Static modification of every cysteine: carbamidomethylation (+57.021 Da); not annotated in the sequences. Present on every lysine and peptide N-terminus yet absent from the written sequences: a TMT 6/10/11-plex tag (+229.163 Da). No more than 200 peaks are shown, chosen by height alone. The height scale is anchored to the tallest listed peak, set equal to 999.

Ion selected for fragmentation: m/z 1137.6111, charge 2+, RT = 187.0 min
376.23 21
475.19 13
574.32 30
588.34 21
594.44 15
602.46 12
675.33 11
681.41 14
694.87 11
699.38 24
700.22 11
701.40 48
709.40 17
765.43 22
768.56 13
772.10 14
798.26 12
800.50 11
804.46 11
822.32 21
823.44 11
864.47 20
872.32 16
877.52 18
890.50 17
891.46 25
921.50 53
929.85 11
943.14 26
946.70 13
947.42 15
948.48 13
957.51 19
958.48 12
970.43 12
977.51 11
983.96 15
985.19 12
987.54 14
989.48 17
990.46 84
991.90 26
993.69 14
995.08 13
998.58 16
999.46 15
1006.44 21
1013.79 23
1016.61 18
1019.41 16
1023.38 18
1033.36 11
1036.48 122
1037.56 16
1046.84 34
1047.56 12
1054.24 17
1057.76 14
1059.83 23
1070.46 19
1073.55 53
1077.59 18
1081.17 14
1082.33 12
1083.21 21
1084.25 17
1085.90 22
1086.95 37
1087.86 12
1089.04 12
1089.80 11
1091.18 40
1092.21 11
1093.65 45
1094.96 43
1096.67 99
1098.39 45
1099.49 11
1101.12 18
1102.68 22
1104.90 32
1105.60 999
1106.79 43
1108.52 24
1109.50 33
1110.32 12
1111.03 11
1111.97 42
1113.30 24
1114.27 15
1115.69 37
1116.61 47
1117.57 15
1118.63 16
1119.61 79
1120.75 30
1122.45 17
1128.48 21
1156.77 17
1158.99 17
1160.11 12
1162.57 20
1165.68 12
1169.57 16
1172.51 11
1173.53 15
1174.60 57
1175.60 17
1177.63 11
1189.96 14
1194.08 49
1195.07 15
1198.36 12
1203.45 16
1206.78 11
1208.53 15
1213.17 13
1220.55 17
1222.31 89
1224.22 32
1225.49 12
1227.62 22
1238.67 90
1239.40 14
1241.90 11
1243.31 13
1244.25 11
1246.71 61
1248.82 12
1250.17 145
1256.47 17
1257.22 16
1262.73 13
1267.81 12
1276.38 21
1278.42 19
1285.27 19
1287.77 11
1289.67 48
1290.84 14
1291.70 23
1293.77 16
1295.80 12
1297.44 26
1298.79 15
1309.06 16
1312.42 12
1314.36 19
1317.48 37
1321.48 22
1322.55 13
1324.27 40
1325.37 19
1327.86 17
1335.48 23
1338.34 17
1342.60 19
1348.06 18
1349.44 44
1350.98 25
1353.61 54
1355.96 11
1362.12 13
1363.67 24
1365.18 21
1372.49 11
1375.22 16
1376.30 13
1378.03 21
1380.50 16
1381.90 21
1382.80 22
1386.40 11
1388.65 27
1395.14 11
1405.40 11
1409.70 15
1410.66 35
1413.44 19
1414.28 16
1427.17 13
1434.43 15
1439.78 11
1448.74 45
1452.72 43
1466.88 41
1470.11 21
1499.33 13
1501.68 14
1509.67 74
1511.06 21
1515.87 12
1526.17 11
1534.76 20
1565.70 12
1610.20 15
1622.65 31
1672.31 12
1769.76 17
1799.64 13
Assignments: 376.23 -> y1, 765.43 -> y4, 822.32 -> b6, 823.44 -> b6 iso1, 864.47 -> y5, 921.50 -> b7, 1036.48 -> b8, 1037.56 -> b8 iso1, 1238.67 -> y8, 1297.44 -> b10, 1353.61 -> y9, 1410.66 -> b11, 1452.72 -> y10, 1509.67 -> b12
Plausible peptides:
  SGTFSLVDTCLVLM(ox)EK - 90%
Formula: C94[13C]8H170N20[15N]2O31S2
Theoretical neutral mass: 2273.2053 Da
Mass error: +1.0 ppm
Backbone bonds with an ion: 7 of 15
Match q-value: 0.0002
Source protein: Tyrosine-protein phosphatase non-receptor type 2 (PTPN2, P17706)
Position in protein: 223-238
Precursor neutral mass: 2273.208 Da
Order not shown by the fragments: S1-L6, T9-C10, L13-E15

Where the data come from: Sampled organism(s): Homo sapiens. Conditions of this sample: run type: fraction series; strain: Jurkat; material: cells; health: T-cell acute lymphoblastic leukemia cell line; time: 4 hours; tmt channels: vehicle (DMSO) x3, ALV1 1 µM, ALV2 1 µM; fraction: 4. enzyme=trypsin. Spectra from Orbitrap Fusion Lumos, fragmentation method CID. Fragment tolerance: 0.5 m/z.